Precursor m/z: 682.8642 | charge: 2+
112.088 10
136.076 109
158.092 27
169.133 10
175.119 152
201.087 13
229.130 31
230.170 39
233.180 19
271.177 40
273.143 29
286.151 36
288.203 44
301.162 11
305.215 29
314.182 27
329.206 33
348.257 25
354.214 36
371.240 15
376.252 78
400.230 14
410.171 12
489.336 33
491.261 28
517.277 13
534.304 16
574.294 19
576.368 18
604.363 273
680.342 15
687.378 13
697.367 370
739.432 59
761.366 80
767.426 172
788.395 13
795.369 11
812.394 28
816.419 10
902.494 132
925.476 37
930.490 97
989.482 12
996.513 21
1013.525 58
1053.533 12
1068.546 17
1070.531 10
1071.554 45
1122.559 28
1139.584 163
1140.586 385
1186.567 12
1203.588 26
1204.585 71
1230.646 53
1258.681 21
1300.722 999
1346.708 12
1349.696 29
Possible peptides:
1. [+304.2071]-ALDYYM[+15.9949]LR | 99%
Molecular formula: C56[13C]7H98N12[15N]2O17S; Explained intensity: 45%; Protein's organism: Mus musculus; Order taken from the database: none
Fragment ions: 112.09: imm(R-17); 136.08: imm(Y); 158.09: y1-17; 175.12: y1; 271.18: y2-17; 288.20: y2; 305.22: cleaved tag; 348.26: a1; 371.24: y3-64; 376.25: b1; 489.34: b2; 534.30: y4-64; 576.37: a3; 604.36: b3; 697.37: y5-64; 739.43: a4; 761.37: y5; 767.43: b4; 812.39: y6-64; 902.49: a5; 925.48: y7-64; 930.49: b5; 989.48: y7; 1013.53: b6-64

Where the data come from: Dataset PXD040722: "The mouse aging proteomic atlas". Organism(s): Mus musculus. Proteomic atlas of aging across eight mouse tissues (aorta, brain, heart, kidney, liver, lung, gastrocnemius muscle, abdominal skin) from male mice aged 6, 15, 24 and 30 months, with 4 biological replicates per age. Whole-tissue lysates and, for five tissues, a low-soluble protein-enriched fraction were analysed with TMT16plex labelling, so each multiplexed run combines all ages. The sample: strain: C57BL/6J; genotype: wild type; mixed in run: ages 6, 15, 24 and 30 months. Peptides were generated by digestion with trypsin. Note that the instrument was Orbitrap Fusion Lumos.